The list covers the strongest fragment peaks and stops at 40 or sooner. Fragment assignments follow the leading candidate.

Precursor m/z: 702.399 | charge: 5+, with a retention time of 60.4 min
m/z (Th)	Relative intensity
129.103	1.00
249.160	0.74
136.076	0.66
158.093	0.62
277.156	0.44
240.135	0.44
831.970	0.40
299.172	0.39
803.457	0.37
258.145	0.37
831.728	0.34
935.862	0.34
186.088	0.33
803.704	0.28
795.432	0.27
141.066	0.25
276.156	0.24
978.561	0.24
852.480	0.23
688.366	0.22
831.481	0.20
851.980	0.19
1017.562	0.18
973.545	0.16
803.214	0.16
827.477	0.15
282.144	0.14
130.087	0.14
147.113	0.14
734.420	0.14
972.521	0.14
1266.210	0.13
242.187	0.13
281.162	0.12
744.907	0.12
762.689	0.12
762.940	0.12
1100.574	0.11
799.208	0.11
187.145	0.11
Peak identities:
m/z 129.103: y1-H2O
m/z 130.087: y1-NH3
m/z 136.076: immonium Y
m/z 147.113: y1
m/z 158.093: a2
m/z 186.088: b2
m/z 242.187: internal-IK
m/z 249.160: internal-LY-CO
m/z 258.145: y2-H2O
m/z 276.156: y2
m/z 277.156: internal-LY
m/z 281.162: b3-H2O
m/z 282.144: b3-NH3
m/z 299.172: b3
m/z 688.366: y10^2+
m/z 744.907: y11^2+
m/z 795.432: y12^2+
m/z 851.980: y13^2+
m/z 852.480: y13^2+ M+1
m/z 935.862: y23^3+
m/z 978.561: y24^3+
m/z 1017.562: y7
Proposed peptide: NALYIKSSKISRLPAYLTIQMVRFFYKEK
Certainty: high
Mods: none
Formula: C165H263N41O41S
Intensity explained: 66%
Bond coverage: 11 of 28
Protein: Ubiquitin carboxyl-terminal hydrolase 14 (USP14, P54578)
Protein positions: 308-336
Organism: Homo sapiens
Neutral mass: 3506.959 Da

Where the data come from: The sample was taken from Homo sapiens. Digestion enzyme: trypsin. Fragmentation type: HCD.